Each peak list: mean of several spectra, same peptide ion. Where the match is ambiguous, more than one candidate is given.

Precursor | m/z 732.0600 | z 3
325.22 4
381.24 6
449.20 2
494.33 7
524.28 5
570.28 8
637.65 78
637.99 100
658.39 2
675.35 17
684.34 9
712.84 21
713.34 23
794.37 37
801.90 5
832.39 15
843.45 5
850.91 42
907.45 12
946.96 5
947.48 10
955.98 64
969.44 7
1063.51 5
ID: LGIPIIYGIDAVHGHNN[Deamidated]VYK
Confidence: 0.55
Alternative assignments: LGIPIIYGIDAVHGHN[Deamidated]NVYK 0.40
Too few site-determining ions to place the modification firmly.
Annotation, assuming the first:
325.22 4 ?
381.24 6 b(4)
449.20 2 int YGID
494.33 7 b(5)
524.28 5 ?
570.28 8 y(10)++
637.65 78 y(17)+++
637.99 100 y(17)+++ iso1
658.39 2 ?
675.35 17 y(18)+++
684.34 9 y(12)++
712.84 21 y(13)++
713.34 23 y(13)++ iso1
794.37 37 y(14)++
801.90 5 ?
832.39 15 y(7)
843.45 5 ?
850.91 42 y(15)++
907.45 12 y(16)++
946.96 5 y(17)-H2O++
947.48 10 y(17)-NH3++
955.98 64 y(17)++
969.44 7 y(8)
1063.51 5 ?

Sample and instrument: Taxonomy: Zea mays. Fragmented by CID.